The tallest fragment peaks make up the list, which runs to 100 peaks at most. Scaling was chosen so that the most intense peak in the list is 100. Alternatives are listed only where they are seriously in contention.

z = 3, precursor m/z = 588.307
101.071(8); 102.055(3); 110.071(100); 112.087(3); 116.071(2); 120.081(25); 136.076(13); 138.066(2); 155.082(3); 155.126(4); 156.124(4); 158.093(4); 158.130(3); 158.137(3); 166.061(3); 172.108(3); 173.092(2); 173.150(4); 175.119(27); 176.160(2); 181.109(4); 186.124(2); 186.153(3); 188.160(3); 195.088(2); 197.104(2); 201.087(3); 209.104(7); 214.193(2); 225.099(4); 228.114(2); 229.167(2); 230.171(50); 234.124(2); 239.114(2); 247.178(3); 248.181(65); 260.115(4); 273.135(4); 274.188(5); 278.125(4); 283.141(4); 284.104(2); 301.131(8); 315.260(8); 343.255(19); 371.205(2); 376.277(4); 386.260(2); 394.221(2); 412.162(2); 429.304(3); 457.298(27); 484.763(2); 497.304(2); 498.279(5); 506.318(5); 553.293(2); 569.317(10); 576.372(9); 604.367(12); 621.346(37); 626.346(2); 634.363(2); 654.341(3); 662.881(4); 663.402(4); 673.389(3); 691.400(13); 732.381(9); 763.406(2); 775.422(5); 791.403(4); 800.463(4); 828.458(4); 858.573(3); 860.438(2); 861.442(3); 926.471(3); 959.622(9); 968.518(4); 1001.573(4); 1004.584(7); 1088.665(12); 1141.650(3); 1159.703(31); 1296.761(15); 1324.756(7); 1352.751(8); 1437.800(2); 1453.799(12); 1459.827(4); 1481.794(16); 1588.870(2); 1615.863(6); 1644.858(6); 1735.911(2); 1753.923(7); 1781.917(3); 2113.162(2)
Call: [TMT6plex]-LYDPGQQYASHVR
Probability: 0.99
Monoisotopic mass: 1761.9001 Da; Bond coverage: 10 of 12; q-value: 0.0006; Protein: Rho GTPase-activating protein 45 (ARHGAP45, Q92619); Residues: 533-545; Taxon: Homo sapiens; Measured neutral mass: 1761.899 Da; Order not shown by the fragments: P4-G5, S10-H11
Labelled peaks: 110.071 is Imm-H, 230.171 is whole tag, 621.346 is b3, 175.119 is y1, 343.255 is b1, 136.076 is Imm-Y, 569.317 is y5, 732.381 is y6, 315.260 is a1, 101.071 is Imm-Q, 274.188 is y2, 498.279 is y4, 775.422 is b5, 506.318 is b2, 283.141 is internal-PGQ, 158.093 is y1-NH3, 112.087 is Imm-R-NH3, 860.438 is y7, 394.221 is y3-NH3

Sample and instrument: Source organism: Homo sapiens. The proteins had been digested by trypsin. Measured on Q Exactive HF-X. Fragment peaks have been charge-reduced to 1+ wherever their charge could be determined.